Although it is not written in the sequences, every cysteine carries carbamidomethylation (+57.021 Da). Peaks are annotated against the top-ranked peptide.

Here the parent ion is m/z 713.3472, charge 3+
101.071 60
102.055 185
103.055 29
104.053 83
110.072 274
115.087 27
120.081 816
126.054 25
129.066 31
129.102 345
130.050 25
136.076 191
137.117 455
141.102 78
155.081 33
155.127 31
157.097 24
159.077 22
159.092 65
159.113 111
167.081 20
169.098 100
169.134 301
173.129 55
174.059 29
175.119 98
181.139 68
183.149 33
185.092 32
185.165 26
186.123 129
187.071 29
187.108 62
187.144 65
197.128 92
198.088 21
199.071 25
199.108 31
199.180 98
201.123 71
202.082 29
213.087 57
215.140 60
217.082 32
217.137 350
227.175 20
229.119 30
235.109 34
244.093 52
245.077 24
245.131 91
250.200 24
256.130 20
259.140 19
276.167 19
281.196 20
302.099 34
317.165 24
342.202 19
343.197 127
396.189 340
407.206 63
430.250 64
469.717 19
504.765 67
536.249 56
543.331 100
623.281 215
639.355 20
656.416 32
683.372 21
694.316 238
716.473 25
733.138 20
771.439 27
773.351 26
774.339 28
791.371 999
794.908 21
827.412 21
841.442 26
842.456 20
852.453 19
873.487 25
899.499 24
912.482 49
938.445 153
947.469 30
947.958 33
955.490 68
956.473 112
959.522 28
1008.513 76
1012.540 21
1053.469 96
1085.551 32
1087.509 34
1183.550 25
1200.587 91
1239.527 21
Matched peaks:
ion	m/z
Q immonium	101.071
E immonium	102.055
M immonium	104.053
F immonium	120.081
internal PA-CO	141.102
internal AS	159.077
internal PA	169.098
y1	175.119
internal GK	186.123
internal GE	187.071
internal SE-H2O	199.071
internal IL-CO	199.180
internal LD-CO	201.123
internal SE	217.082
a2	217.137
internal IL	227.175
internal LD	229.119
internal DQ	244.093
internal ED	245.077
b2	245.131
internal PAS	256.130
y2-NH3	259.140
y2	276.167
internal GED	302.099
internal MGK	317.165
internal ILD	342.202
y7++	396.189
y3	407.206
b4	430.250
y8++	469.717
y4	536.249
b5	543.331
y5	623.281
b6	656.416
y6	694.316
b7	771.439
y7-H2O	773.351
y7-NH3	774.339
y7	791.371
b8	899.499
y8	938.445
y9	1053.469
b10	1085.551
b11-NH3	1183.550
b11	1200.587
y11	1239.527
Best candidate: IMGKILDQGEDFPASEMTR
Match confidence: 0.99
Chemical formula: C91H148N24O31S2
Mass error: +0.7 ppm
Matched intensity: 59%
Backbone bonds with an ion: 15 of 18
Observed mass: 2137.020 Da
Order not shown by the fragments: I1-M2, G3-K4, G9-E10

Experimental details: The sample material stems from Homo sapiens. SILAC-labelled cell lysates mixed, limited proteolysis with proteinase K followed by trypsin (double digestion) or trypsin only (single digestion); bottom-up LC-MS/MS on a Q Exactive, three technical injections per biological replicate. Conditions of this sample: strain: MCF-7; material: cell lysate; method: SILAC, Q Exactive; silac pair: MCF-7 vs MCF-7 control. Proteins were subjected to digestion with trypsin. Fragmentation used: HCD.